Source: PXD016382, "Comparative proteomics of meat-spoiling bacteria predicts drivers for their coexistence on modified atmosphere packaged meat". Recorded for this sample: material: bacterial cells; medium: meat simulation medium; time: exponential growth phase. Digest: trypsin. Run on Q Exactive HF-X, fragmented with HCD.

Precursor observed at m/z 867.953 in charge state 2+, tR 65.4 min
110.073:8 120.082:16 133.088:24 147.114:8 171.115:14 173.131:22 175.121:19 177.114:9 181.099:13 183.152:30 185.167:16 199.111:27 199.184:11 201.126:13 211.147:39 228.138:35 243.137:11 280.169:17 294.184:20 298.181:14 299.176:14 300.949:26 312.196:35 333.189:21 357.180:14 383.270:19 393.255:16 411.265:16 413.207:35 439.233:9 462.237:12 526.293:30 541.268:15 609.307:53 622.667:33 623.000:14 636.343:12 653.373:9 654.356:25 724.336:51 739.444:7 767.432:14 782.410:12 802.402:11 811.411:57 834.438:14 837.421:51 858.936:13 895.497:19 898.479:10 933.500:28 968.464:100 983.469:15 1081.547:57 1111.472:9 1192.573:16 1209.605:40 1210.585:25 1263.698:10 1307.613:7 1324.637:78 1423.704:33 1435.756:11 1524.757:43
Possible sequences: {"LPTVDQLMIDFEASR": 0.99}
Molecular formula: C76H123N19O25S
Theoretical neutral mass: 1733.8658 Da
Matched intensity: 75%
Bond coverage: 13 of 14
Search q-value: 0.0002
Observed mass: 1733.891 Da
Stretches of unproven order: A13-S14
Fragment ions:
ion	m/z
y8	968.464
y11	1324.637
y9	1081.547
y14++	811.411
y5	609.307
y7	837.421
y6	724.336
y13	1524.757
y10	1209.605
b2	211.147
b3	312.196
internal PTVD	413.207
y12	1423.704
a2	183.152
b5	526.293
internal PT	199.111
b6	654.356
internal TV-CO	173.131
y3	333.189
b3-H2O	294.184
y1	175.121
a4	383.270
internal PTV-H2O	280.169
b4	411.265
b4-H2O	393.255
y10-NH3	1192.573
imm. F	120.082
internal PTVDQ	541.268
internal DQL	357.180
internal PTV	298.181
b7	767.432
internal PT-CO	171.115
internal PT-H2O	181.099
internal TV	201.126
precursor-H2O++	858.936
b6-H2O	636.343
y4	462.237
y14-H2O++	802.402
b8	898.479
a7	739.444
y11-NH3	1307.613